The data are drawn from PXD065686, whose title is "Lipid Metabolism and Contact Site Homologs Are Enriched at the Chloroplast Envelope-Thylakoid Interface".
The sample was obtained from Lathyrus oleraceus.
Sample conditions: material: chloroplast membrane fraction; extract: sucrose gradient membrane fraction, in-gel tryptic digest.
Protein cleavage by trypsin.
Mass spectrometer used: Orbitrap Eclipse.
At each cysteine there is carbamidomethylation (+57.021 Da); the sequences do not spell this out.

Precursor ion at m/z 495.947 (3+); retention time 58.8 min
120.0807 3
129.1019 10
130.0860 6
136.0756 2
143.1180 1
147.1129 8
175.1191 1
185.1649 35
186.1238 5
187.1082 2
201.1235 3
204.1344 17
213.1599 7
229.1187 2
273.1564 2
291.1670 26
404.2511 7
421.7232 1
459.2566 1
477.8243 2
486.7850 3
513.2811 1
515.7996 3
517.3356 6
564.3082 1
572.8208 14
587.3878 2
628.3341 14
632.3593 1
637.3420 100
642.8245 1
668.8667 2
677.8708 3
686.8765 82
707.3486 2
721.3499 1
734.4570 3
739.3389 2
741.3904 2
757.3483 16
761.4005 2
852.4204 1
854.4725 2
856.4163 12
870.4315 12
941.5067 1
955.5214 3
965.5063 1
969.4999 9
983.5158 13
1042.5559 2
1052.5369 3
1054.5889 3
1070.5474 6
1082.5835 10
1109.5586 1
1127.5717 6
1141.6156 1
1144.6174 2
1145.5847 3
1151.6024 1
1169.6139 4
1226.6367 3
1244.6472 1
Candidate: IVENLREDILSGK
Reliability: 0.99
PTMs: none; Elemental formula: C64H112N18O22; Backbone bonds with an ion: 12 of 12; Measured neutral mass: 1484.819 Da; Residues the ladder does not order: none
Assigned peaks:
- 129.1019: y1-H2O
- 130.0860: y1-NH3
- 147.1129: y1
- 185.1649: a2
- 186.1238: y2-H2O
- 187.1082: y2-NH3
- 201.1235: int(LS)
- 204.1344: y2
- 213.1599: b2
- 229.1187: int(VE)
- 273.1564: y3-H2O
- 291.1670: y3
- 404.2511: y4
- 459.2566: y8++
- 513.2811: int(ENLR)
- 515.7996: y9++
- 517.3356: y5
- 564.3082: y10-NH3++
- 572.8208: y10++
- 628.3341: y11-H2O++
- 632.3593: y6
- 637.3420: y11++
- 677.8708: y12-H2O++
- 686.8765: y12++
- 761.4005: y7
- 854.4725: b7
- 941.5067: a8
- 969.4999: b8
- 1054.5889: a9
- 1082.5835: b9